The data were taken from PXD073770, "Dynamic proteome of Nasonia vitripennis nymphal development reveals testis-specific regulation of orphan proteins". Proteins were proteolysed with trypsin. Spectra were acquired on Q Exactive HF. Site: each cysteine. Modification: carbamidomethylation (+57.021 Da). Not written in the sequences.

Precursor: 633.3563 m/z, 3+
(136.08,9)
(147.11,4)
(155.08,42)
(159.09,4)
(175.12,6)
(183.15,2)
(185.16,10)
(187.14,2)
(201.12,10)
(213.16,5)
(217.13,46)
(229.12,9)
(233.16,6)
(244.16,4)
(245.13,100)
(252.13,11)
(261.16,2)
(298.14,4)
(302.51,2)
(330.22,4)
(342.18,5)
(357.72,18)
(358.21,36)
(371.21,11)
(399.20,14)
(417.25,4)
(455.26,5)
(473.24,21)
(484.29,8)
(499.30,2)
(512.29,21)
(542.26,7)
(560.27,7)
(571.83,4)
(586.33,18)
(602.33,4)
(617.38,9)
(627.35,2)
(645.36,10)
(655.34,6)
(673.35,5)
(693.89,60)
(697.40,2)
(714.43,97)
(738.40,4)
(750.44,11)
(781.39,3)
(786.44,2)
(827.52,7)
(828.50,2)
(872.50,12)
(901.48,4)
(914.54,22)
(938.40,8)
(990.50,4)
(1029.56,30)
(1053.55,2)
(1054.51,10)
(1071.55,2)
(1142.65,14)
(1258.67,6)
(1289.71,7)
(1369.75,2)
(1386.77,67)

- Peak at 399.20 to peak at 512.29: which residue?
  The difference is 113.09, which corresponds to leucine or isoleucine (L/I), residue mass 113.08.

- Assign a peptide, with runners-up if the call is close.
  GPPFIPFIDSLPSLNRK (confident)

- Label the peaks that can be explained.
  147.11 y1, 417.25 y3, 617.38 y5, 714.43 y6, 357.72 y6++, 827.52 y7, 914.54 y8, 1029.56 y9, 1142.65 y10, 571.83 y10++, 1289.71 y11, 645.36 y11++, 1386.77 y12, 693.89 y12++, 750.44 y13++, 872.50 y15++, 155.08 b2, 252.13 b3, 399.20 b4, 512.29 b5, 1071.55 b10, 697.40 y6-NH3, 1369.75 y12-NH3, 738.40 b7-H2O, 1053.55 b10-H2O, 371.21 a4, 484.29 a5, 627.35 parent-H2O+++, 201.12 SL internal, 217.13 PF-CO internal, 229.12 ID internal, 233.16 FI-CO internal, 245.13 PF internal, 261.16 FI internal, 342.18 PPF internal, 358.21 PFI internal, 455.26 PPFI internal, 473.24 PFID internal, 560.27 PFIDS internal, 602.33 PFIPF internal

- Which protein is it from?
  Eukaryotic peptide chain release factor GTP-binding subunit (A0A7M7GAN4), residues 437 to 453; number of other genes with the same peptide: 2.